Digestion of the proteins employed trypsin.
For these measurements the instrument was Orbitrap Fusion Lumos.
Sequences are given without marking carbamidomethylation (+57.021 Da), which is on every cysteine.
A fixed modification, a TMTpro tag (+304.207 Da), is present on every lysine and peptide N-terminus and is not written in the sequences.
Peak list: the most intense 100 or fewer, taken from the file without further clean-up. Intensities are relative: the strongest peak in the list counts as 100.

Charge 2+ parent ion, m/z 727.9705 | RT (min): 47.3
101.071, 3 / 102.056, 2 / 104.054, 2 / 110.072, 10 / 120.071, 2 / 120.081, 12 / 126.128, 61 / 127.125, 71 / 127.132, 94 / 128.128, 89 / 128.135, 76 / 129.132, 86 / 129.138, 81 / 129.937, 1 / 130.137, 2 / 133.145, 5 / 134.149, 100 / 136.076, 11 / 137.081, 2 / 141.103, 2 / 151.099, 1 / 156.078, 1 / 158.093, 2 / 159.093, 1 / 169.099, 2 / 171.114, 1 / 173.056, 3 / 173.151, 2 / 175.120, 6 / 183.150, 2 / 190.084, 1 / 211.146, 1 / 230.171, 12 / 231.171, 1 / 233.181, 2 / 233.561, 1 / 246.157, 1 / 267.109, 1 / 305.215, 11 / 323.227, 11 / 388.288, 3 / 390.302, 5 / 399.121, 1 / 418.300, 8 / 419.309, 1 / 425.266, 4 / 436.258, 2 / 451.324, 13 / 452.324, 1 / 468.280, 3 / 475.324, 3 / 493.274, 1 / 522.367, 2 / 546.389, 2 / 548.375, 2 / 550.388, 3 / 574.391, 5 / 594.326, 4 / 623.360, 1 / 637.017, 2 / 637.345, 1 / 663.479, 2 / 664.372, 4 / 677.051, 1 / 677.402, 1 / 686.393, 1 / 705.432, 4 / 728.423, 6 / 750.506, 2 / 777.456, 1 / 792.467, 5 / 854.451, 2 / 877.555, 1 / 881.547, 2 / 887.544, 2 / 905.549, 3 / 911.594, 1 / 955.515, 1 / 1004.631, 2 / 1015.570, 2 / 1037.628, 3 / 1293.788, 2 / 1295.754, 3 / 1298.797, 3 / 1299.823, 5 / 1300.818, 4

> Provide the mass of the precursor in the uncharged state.
Applying (m/z − 1.00728) × 2 yields 1453.926 Da.

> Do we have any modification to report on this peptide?
No, nothing to report.

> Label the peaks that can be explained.
451.324 -> y1 +K; 550.388 -> y2 +V; 663.479 -> y3 +L; 750.506 -> y4 +S; 881.547 -> y5 +M; 1037.628 -> y7 +GV; 418.300 -> b1 +I; 475.324 -> b2 +G; 574.391 -> b3 +V; 705.432 -> b4 +M; 792.467 -> b5 +S; 905.549 -> b6 +L; 1004.631 -> b7 +V; 887.544 -> b6-H2O; 390.302 -> a1; 546.389 -> a3; 877.555 -> a6; 104.054 -> M immonium; 305.215 -> cleaved tag; 126.128 -> tag reporter; 127.125 -> tag reporter; 127.132 -> tag reporter; 128.128 -> tag reporter; 128.135 -> tag reporter; 129.132 -> tag reporter; 129.138 -> tag reporter; 130.137 -> tag reporter; 133.145 -> tag reporter; 134.149 -> tag reporter; 452.324 -> y1 isotope

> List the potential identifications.
IGVMSLVK (confidence 0.99)